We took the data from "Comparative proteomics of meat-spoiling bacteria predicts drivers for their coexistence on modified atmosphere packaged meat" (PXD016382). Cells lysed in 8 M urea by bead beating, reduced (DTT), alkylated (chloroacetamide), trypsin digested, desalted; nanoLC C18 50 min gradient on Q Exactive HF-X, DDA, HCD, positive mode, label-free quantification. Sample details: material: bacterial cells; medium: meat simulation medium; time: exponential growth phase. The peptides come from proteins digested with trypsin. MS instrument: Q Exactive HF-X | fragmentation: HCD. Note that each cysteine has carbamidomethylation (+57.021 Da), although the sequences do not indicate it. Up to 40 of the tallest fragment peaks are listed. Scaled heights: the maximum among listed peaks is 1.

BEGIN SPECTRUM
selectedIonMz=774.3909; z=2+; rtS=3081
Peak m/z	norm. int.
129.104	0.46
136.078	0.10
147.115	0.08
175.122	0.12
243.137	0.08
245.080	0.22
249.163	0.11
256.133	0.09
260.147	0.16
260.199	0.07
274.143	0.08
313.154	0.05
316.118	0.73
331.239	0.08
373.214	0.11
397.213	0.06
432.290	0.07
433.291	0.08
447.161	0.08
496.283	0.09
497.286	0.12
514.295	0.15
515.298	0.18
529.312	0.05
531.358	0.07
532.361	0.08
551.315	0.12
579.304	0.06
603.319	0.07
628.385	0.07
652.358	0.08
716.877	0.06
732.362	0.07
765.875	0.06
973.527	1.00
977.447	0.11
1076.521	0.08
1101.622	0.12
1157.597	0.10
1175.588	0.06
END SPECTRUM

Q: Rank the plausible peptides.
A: DEAMKPLQSLMER (confidence 0.99)

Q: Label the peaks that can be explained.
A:
175.122	y1
973.527	y8
1101.622	y9
551.315	y9++
652.358	y11++
716.877	y12++
245.080	b2
316.118	b3
447.161	b4
765.875	p-NH3++
260.147	internal-MK

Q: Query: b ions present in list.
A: b2, b3 and b4.

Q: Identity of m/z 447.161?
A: m/z 447.161, ion b4, the first 4 residues (DEAM), charge 1+.

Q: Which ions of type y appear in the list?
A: y1, y8, y9, y11 and y12.